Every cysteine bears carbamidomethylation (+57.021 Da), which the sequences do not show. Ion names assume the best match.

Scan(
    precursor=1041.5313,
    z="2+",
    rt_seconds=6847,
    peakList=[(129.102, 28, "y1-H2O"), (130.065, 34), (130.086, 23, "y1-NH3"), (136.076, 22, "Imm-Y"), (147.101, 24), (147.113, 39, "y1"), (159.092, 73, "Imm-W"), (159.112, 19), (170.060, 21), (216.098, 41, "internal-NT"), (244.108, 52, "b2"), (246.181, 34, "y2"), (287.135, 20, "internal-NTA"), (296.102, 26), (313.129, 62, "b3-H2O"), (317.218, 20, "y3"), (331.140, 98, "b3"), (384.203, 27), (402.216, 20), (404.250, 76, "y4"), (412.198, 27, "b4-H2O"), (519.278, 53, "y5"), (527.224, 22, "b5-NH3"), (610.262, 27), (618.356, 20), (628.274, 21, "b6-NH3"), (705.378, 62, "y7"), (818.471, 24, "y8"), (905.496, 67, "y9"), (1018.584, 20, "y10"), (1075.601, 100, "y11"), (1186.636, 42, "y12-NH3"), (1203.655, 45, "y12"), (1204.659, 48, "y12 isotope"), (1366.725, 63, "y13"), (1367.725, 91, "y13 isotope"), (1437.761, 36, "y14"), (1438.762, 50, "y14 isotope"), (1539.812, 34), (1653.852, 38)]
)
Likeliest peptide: WGSVNTAYQGLSLSVDSAVK
Confidence in the match: very strong, 99%
Modifications: none | Molecular formula: C92H144N24O31 | Monoisotopic mass: 2081.0429 Da | Error: +2.5 ppm | Intensity explained: 82% | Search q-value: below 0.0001 | From protein: Uncharacterized protein (CHLRE_09g393954v5, A8J098) | Position in protein: 189-208 | Species: Chlamydomonas reinhardtii | Precursor neutral mass: 2081.048 Da | Order not shown by the fragments: W1-G2, V4-T6, S14-V15

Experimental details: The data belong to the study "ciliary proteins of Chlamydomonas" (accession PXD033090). The sample comes from Chlamydomonas reinhardtii. Enzyme: trypsin. Recorded with HCD fragmentation (instrument: Q Exactive HF).